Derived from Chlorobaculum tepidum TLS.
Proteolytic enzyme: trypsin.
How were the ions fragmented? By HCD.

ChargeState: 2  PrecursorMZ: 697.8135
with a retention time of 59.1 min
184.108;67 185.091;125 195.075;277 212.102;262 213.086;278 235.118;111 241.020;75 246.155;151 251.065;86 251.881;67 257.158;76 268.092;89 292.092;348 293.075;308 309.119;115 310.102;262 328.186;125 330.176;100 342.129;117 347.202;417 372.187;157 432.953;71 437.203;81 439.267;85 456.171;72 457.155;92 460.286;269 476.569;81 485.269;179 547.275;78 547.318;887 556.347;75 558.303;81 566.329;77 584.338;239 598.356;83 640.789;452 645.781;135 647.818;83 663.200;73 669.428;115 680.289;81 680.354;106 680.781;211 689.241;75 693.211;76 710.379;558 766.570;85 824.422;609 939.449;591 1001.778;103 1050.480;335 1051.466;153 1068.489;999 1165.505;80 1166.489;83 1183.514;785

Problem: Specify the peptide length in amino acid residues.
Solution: Peptide length = 12 residues.

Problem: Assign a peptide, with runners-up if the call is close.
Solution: NPDEDNYSITAR [99%]

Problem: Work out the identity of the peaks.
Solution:
184.108	a2
185.091	int(PD-28)
195.075	b2-17
212.102	b2
213.086	int(PD)
246.155	y2
309.119	b3-18
310.102	b3-17
330.176	y3-17
342.129	int(PDE)
347.202	y3
456.171	b4
457.155	int(PDED)
460.286	y4
547.318	y5
640.789	y11(2+)
710.379	y6
824.422	y7
939.449	y8
1050.480	y9-18
1051.466	y9-17
1068.489	y9
1165.505	y10-18
1166.489	y10-17
1183.514	y10

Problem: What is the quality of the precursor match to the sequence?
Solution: m/z (calc) = 697.8128; error = +1.0 ppm.

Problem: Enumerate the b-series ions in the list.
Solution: b2 and b4.